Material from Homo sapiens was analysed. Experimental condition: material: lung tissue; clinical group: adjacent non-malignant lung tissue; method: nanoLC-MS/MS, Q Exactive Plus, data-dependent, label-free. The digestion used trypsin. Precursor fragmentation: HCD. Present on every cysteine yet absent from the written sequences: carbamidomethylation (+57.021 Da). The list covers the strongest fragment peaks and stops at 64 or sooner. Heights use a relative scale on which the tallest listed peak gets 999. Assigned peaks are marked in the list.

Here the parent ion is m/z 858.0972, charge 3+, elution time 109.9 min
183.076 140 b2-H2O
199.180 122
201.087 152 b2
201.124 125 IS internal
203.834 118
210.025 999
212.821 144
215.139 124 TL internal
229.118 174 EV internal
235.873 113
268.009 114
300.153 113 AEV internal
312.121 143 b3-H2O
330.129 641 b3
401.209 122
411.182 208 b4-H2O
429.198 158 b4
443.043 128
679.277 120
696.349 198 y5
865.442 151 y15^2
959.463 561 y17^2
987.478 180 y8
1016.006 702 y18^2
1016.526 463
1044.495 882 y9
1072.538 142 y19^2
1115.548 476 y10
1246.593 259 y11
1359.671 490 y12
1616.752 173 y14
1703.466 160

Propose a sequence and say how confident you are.
#1 EAEVLISTLQELMAGPGHFNPYR, probability 0.99

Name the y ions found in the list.
y5, y8, y9, y10, y11, y12, y14, y15, y17, y18 and y19.